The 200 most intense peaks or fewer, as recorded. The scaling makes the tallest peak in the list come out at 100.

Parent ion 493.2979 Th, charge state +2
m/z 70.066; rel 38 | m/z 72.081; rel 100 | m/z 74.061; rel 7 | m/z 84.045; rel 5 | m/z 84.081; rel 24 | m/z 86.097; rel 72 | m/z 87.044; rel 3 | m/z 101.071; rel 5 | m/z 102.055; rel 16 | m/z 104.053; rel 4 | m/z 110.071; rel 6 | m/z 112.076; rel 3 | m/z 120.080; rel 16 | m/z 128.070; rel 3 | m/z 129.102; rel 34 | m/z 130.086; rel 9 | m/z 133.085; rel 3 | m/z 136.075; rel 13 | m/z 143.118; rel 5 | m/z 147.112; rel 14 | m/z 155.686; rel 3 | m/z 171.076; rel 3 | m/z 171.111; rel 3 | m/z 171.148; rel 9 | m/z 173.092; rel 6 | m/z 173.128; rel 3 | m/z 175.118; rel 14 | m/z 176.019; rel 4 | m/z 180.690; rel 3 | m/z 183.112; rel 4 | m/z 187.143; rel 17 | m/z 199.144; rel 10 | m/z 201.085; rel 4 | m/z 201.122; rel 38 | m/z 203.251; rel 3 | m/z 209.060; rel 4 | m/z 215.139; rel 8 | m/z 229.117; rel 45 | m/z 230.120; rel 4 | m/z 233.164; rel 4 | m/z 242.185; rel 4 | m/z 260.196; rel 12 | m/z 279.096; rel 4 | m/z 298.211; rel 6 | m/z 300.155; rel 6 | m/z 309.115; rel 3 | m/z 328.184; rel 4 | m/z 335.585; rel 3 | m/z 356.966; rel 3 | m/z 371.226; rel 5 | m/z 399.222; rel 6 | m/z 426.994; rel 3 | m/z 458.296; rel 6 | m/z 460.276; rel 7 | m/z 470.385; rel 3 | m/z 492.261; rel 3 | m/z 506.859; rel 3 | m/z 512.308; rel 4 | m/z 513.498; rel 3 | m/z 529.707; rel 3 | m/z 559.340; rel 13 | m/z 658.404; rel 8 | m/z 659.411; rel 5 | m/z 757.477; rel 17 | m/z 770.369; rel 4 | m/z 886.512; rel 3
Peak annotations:
m/z 72.081: imm V
m/z 84.045: imm E-H2O
m/z 84.081: imm K-NH3
m/z 86.097: imm L/I
m/z 102.055: imm E
m/z 129.102: y1-H2O
m/z 130.086: y1-NH3
m/z 143.118: internal VA-CO
m/z 147.112: y1
m/z 171.111: internal VA
m/z 171.148: internal VV-CO
m/z 173.092: internal AE-CO
m/z 199.144: internal VV
m/z 201.085: internal AE
m/z 201.122: a2
m/z 229.117: b2
m/z 230.120: b2+i
m/z 242.185: y2-H2O
m/z 260.196: y2
m/z 298.211: internal VVV
m/z 300.155: internal VAE
m/z 328.184: b3
m/z 371.226: y3-H2O
m/z 399.222: internal VVAE
m/z 460.276: y4
m/z 559.340: y5
m/z 658.404: y6
m/z 659.411: y6+i
m/z 757.477: y7
m/z 886.512: y8
Putative IDs:
* VEVVVAELK (0.99)
Calculated mass: 984.5855 Da | Explained intensity: 69% | Cleavages seen: 7 of 8 | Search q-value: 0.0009 | Protein match: Chaperonin GroEL (groEL, A0A0K2G9S5) | Residues: 123-131 | Organism: Nitrospira moscoviensis | Order not shown by the fragments: A6-E7

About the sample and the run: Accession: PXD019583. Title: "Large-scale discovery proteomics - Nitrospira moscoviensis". The biological source of the sample is Nitrospira moscoviensis. Sample details: run type: fraction series; strain: M-1; genome: NZ_CP011801.1; material: cells; medium: NOB mineral salts medium with nitrite; setting: membrane bioreactor, steady state; extract: soluble protein fraction, high pH reversed-phase fractionated; fraction: high pH fraction 3. The enzyme used for digestion was trypsin. Instrument | Q Exactive.